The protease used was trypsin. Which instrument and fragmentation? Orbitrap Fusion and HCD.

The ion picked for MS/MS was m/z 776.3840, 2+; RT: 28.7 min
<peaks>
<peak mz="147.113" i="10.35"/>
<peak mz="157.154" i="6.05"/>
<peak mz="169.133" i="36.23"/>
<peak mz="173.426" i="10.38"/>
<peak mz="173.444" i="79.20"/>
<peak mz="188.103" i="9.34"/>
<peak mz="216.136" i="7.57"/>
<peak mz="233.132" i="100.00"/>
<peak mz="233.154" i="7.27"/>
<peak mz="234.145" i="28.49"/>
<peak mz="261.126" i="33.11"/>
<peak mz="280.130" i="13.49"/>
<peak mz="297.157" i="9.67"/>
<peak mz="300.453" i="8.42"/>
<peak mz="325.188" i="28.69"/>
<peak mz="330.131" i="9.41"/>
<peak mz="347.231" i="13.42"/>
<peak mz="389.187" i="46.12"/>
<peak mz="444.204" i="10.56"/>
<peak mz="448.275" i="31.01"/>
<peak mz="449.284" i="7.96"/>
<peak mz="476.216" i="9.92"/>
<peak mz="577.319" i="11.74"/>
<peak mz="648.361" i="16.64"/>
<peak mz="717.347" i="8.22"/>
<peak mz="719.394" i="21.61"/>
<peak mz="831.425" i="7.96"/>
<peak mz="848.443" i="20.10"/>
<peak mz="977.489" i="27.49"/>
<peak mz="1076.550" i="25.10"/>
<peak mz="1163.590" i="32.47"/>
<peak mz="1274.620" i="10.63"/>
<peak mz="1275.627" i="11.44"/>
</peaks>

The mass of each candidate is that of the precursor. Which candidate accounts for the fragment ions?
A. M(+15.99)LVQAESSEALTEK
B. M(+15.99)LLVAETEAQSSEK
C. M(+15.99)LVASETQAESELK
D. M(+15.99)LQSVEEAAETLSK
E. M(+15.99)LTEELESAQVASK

The answer is D.

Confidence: 0.99
Annotated peaks:
ion	m/z
y1+	147.11
y2-H2O+	216.14
a2+	233.13
y2+	234.15
b2+	261.13
b3-CH4SO+	325.19
internal EEA	330.13
y3+	347.23
b3+	389.19
y4+	448.28
b4+	476.22
y5+	577.32
y6+	648.36
y7+	719.39
y8-NH3+	831.43
y8+	848.44
y9+	977.49
y10+	1076.55
y11+	1163.59
y12-NH3+	1274.62
y12-NH3+ M+1	1275.63